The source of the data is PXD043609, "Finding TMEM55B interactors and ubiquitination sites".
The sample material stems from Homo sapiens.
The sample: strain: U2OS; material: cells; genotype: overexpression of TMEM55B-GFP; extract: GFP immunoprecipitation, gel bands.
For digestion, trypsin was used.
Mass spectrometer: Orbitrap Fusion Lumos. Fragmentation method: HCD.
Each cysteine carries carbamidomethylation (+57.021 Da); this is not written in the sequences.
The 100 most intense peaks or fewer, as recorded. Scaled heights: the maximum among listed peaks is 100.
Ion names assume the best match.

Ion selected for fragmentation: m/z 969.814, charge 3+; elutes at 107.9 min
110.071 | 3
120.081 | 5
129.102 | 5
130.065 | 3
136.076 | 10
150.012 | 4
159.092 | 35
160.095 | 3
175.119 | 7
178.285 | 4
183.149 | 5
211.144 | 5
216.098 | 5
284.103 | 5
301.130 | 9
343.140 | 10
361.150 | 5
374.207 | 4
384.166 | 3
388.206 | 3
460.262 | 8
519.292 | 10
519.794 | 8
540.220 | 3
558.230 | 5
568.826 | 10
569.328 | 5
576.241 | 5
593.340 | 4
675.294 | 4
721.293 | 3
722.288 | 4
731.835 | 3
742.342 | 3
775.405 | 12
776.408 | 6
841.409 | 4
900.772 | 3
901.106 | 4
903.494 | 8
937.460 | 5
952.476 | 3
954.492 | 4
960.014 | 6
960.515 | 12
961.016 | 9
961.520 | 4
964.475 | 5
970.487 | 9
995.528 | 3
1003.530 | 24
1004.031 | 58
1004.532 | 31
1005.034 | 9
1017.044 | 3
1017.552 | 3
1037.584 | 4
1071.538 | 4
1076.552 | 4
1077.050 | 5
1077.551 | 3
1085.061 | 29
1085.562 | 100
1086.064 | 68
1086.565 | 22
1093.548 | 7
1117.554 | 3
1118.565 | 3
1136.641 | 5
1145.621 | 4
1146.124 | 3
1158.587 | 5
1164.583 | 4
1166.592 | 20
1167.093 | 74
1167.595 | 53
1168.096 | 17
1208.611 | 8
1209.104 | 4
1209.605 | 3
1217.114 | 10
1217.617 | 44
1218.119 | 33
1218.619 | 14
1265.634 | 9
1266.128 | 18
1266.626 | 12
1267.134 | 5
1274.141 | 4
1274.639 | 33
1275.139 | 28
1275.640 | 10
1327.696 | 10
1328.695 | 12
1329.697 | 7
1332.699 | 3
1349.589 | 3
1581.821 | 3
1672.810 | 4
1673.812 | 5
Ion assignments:
y1 175.119
y3 460.262
y6 775.405
y6²⁺ 388.206
y16²⁺ 960.014
y17²⁺ 1003.530
y18²⁺ 1085.061
y19²⁺ 1166.592
y20²⁺ 1217.114
y21²⁺ 1274.141
b3 361.150
b5 576.241
y9-NH3 1071.538
y18-NH3²⁺ 1076.552
y20-NH3²⁺ 1208.611
y21-NH3²⁺ 1265.634
b3-H2O 343.140
b5-H2O 558.230
b6-H2O 721.293
imm(F) 120.081
imm(Y) 136.076
imm(W) 159.092
imm(W) M+1 160.095
y6 M+1 776.408
y16²⁺ M+1 960.515
y16²⁺ M+2 961.016
y16²⁺ M+3 961.520
y18-NH3²⁺ M+1 1077.050
y18-NH3²⁺ M+2 1077.551
y20-NH3²⁺ M+1 1209.104
y20-NH3²⁺ M+2 1209.605
y21-NH3²⁺ M+1 1266.128
y21-NH3²⁺ M+2 1266.626
y21-NH3²⁺ M+3 1267.134
Likeliest peptide: SSWNTYYSNTEFIILVVDSIDRER
Estimated confidence: 0.90
Share of listed intensity explained: 27% | Residues whose order the peaks leave open: S1-W3, N9-D18, S19-D21, R22-E23